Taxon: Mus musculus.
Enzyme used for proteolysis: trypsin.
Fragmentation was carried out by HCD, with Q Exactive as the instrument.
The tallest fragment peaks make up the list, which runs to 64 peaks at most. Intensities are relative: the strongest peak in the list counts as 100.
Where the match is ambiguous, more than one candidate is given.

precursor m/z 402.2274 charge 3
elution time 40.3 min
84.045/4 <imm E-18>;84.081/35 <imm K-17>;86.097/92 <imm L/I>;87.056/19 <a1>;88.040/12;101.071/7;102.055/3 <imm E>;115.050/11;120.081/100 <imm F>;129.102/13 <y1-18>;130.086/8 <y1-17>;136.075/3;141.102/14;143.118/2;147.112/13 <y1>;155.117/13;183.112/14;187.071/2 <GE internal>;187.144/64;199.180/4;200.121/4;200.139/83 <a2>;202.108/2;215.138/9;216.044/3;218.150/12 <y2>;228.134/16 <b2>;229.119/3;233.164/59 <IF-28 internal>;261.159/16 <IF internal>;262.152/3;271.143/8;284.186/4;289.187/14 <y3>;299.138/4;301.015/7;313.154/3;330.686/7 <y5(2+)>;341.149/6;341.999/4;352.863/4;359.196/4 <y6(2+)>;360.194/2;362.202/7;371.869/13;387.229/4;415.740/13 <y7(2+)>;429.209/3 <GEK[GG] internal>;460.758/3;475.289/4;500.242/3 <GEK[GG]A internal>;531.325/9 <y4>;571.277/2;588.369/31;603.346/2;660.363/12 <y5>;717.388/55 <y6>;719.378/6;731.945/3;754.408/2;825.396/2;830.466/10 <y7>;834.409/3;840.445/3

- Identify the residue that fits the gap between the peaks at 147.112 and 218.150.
  The distance between the peaks is 71.038, which fits the residue mass of alanine (A), 71.037.

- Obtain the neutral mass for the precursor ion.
  It comes to 1203.660 Da, via (m/z − 1.00728) × 3.

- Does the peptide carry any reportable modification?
  Reportable modification: yes; a diglycine remnant of ubiquitin on K7.

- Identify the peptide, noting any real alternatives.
  NIFLGEK[GG]AAK
How sure: 99%

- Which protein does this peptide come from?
  E3 ubiquitin-protein ligase pellino homolog 1 (Peli1, Q8C669), residues 163 to 172 (shared; other genes: 1).